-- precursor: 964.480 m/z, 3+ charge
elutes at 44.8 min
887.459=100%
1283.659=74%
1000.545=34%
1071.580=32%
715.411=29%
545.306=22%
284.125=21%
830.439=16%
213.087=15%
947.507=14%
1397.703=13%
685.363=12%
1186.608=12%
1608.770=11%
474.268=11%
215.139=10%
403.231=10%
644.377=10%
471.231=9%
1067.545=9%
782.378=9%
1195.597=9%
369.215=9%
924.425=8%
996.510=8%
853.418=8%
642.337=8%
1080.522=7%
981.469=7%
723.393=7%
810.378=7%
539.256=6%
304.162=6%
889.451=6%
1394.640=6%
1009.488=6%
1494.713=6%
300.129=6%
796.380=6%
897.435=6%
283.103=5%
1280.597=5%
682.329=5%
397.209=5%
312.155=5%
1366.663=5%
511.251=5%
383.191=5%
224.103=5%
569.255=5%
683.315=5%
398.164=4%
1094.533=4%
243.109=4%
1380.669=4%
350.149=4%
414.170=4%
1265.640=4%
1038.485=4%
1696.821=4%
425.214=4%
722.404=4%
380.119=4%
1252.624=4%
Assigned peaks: 213.087: internal-PD; 215.139: b2; 243.109: internal-QN; 284.125: internal-PDA; 300.129: internal-GQN; 304.162: y2; 312.155: internal-PDV; 383.191: internal-PDVA; 397.209: internal-PDAI; 398.164: internal-NPDA; 403.231: y3; 425.214: b6-H2O; 474.268: y4; 511.251: internal-PDVAQ; 539.256: b8-H2O; 545.306: y5; 569.255: internal-PDAIGD; 642.337: y13++; 644.377: y6; 685.363: b9; 715.411: y7; 796.380: b19-NH3++; 830.439: y8; 853.418: b20++; 887.459: y9; 897.435: b11; 996.510: b12; 1000.545: y10; 1067.545: b13; 1071.580: y11; 1186.608: y12; 1195.597: b14; 1252.624: b15; 1265.640: y13-H2O; 1283.659: y13; 1366.663: b17; 1380.669: y14-NH3; 1397.703: y14; 1494.713: b18; 1608.770: b19; 1696.821: y18
Top candidate: TLGGGGGGKPDVAQGGGQNPDAIGDAVAAVER
Match confidence: secure
Other contenders: none
Calculated mass: 2890.4169 Da
Intensity explained: 80%
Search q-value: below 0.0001
From protein: Alanine--tRNA ligase (alaS, A0ABY6I5S0)
Protein positions: 852-883
Taxon: Streptomyces peucetius
Order taken from the database: T1-L2, G3-K9, P10-D11, E31-R32

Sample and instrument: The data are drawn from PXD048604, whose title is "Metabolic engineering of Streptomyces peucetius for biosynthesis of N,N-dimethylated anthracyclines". Derived from Streptomyces peucetius subsp. caesius. Peptides were generated by digestion with trypsin. These are HCD spectra acquired on Q Exactive HF.